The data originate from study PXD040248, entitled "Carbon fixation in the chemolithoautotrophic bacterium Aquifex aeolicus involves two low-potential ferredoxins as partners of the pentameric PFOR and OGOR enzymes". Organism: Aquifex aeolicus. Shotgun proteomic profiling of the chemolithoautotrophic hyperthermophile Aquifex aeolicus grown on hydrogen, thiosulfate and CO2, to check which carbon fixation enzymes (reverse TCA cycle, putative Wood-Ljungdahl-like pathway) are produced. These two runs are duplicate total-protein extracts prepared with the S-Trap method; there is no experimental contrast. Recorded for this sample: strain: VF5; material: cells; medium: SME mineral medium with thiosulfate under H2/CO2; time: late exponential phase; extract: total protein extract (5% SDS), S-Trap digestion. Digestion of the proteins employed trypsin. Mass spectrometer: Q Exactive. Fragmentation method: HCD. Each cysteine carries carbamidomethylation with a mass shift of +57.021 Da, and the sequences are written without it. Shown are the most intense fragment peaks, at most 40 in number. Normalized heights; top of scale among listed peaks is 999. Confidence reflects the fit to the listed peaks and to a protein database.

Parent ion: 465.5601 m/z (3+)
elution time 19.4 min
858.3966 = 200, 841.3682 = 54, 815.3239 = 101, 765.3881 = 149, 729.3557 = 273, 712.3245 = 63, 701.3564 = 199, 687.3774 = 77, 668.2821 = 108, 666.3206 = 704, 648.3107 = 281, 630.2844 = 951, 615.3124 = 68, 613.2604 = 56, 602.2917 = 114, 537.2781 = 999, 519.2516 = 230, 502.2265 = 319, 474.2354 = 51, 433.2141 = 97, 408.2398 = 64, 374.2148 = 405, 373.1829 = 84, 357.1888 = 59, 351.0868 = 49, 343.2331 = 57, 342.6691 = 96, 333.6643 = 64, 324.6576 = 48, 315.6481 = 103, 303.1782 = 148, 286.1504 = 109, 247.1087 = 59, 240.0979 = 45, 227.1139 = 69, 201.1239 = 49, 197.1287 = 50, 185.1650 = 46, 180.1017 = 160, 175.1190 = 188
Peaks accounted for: 537.2781 -> y4 | 630.2844 -> b5 | 666.3206 -> y5 | 374.2148 -> y3 | 502.2265 -> b4 | 648.3107 -> y5-H2O | 729.3557 -> b6 | 858.3966 -> b7 | 701.3564 -> a6 | 175.1190 -> y1 | 765.3881 -> y6 | 303.1782 -> y2 | 602.2917 -> a5 | 286.1504 -> y2-NH3 | 315.6481 -> b5++ | 373.1829 -> b3 | 227.1139 -> b2-NH3 | 333.6643 -> y5++ | 712.3245 -> b6-NH3 | 357.1888 -> y3-NH3 | 613.2604 -> b5-NH3 | 841.3682 -> b7-NH3 | 324.6576 -> y5-H2O++
Call: SREEQVEYAQR
ID confidence: very high
Theoretical neutral mass: 1393.6586 Da
Error: -0.1 ppm
Matched intensity: 80%
Cleavages seen: 8 of 10
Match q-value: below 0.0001
Protein: Argininosuccinate synthase (argG, O67213)
Residues: 151-161
Species: Aquifex aeolicus
Stretches of unproven order: S1-E3